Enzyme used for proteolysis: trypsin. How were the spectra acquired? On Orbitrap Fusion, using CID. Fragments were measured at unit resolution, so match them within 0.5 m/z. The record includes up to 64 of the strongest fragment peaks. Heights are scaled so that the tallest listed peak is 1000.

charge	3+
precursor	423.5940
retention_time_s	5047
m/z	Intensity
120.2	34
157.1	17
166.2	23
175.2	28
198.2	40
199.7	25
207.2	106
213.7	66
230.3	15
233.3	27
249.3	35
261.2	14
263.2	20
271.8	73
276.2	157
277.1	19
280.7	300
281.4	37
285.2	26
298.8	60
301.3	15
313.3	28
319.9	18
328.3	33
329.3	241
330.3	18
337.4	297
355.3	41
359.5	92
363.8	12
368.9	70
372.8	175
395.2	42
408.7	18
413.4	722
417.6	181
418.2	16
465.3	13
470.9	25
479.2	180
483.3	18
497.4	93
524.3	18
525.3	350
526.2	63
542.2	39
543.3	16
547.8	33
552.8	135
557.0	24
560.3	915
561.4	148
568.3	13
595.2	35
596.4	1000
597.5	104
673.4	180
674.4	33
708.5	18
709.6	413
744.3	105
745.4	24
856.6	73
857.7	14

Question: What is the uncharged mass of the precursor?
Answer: M = (m/z − 1.00728) × 3 = 1267.760 Da.

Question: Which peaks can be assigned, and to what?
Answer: 175.2 y1; 276.2 y2; 413.4 y3; 207.2 y3²⁺; 560.3 y4; 280.7 y4²⁺; 673.4 y5; 337.4 y5²⁺; 744.3 y6; 372.8 y6²⁺; 470.9 y8²⁺; 329.3 b1; 525.3 b3; 596.4 b4; 298.8 b4²⁺; 709.6 b5; 355.3 b5²⁺; 856.6 b6; 547.8 b8²⁺; 395.2 y3-H2O; 497.4 b7²⁺ or a3; 417.6 precursor-H2O³⁺; 120.2 immonium F; 526.2 b3 M+1; 561.4 y4 M+1; 597.5 b4 M+1; 674.4 y5 M+1; 745.4 y6 M+1; 857.7 b6 M+1

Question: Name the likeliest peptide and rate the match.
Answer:
* [+229.1629]-VPVAIFHTR (prob. 0.99)

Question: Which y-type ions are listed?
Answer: y1, y2, y3, y4, y5, y6 and y8.